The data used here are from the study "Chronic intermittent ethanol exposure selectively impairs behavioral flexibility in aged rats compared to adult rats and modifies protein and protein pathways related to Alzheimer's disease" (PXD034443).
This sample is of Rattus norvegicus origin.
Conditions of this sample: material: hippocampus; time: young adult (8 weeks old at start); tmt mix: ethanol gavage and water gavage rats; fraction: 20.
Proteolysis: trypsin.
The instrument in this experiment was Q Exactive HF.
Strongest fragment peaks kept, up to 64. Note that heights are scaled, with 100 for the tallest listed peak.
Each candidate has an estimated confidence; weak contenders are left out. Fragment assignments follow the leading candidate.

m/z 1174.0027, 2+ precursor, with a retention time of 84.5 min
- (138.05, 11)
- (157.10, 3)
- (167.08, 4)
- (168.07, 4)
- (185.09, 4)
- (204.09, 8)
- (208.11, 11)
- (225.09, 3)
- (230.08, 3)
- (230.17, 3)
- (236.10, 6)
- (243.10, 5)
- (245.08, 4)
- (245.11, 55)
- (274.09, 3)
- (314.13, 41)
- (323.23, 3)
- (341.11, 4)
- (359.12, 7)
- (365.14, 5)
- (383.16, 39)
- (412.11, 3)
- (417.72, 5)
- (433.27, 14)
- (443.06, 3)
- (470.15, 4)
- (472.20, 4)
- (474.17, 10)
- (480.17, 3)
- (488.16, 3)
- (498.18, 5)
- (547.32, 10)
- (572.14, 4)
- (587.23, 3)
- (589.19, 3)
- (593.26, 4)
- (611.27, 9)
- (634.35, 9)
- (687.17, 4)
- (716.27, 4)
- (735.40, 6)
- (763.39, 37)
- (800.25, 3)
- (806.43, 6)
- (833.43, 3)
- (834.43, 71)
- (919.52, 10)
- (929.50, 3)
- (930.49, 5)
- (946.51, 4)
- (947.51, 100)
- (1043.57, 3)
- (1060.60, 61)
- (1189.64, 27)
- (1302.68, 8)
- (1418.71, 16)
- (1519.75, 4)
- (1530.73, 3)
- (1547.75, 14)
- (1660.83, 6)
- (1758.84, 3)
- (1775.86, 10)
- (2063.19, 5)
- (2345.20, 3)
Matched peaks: y2 +PE 245.11 | y3 +S(ph) 412.11 | y4 +C(cam) 572.14 | y5 +D 687.17 | y6 +L 800.25 | b1 +(tmtpro)-Q 433.27 | b2 +N 547.32 | b3 +S 634.35 | b4 +E 763.39 | b5 +A 834.43 | b6 +L 947.51 | b7 +I 1060.60 | b8 +E 1189.64 | b10 +ND 1418.71 | b11 +E 1547.75 | b12 +L 1660.83 | b13 +D 1775.86 | y3-98 314.13 | y4-98 474.17 | y5-98 589.19 | b6-18 929.50 | b6-17 930.49 | b7-17 1043.57 | b11-17 1530.73 | b13-17 1758.84 | a4 735.40 | a5 806.43 | a6 919.52 | a11 1519.75 | int. ND 230.08 | int. DE 245.08 | int. END-18 341.11 | int. END 359.12 | int. DC(cam)S(ph) 443.06 | int. IEND 472.20 | int. ENDE 488.16
Call: (tmtpro)-QNSEALIENDELDC(cam)S(ph)PE [very high, 99%]
Modifications: a TMTpro tag on the N-terminus, carbamidomethylation on C14 and phosphorylation on S15
Monoisotopic mass: 2345.9895 Da
Error: +0.6 ppm
Explained intensity: 77%
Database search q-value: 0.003
Source protein: Solute carrier family 7, member 14 (Slc7a14, D3ZSU3)
Position in protein: 755-771
Taxon: Rattus norvegicus